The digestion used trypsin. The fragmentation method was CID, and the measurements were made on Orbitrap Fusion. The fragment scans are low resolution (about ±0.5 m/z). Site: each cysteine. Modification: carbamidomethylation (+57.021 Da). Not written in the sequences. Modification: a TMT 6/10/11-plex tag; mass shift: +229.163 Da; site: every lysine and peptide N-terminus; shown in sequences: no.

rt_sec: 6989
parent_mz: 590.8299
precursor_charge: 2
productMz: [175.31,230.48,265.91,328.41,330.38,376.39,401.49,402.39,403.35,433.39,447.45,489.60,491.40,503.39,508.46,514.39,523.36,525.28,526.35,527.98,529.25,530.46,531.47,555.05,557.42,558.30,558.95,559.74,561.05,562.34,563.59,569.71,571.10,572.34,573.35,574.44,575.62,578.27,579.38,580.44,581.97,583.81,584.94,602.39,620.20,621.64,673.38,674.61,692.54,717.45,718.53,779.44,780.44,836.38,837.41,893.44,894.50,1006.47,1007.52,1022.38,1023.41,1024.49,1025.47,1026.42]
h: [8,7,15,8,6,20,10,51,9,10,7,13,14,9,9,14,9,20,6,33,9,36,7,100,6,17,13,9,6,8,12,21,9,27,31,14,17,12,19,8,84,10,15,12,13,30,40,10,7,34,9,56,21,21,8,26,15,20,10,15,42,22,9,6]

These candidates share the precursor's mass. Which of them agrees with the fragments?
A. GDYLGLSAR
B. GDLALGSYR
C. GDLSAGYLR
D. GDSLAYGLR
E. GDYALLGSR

The answer is D, GDSLAYGLR.

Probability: 99%
Marked peaks: y1 = 175.31; b2 = 402.39; b2 13C = 403.35; y5-17 = 562.34; y5 = 579.38; y5 13C = 580.44; prec-18^2 = 581.97; b4 = 602.39; b5 = 673.38; y6 = 692.54; y7 = 779.44; y7 13C = 780.44; b6 = 836.38; b6 13C = 837.41; b7 = 893.44; y8 = 894.50; b8 = 1006.47; b8 13C = 1007.52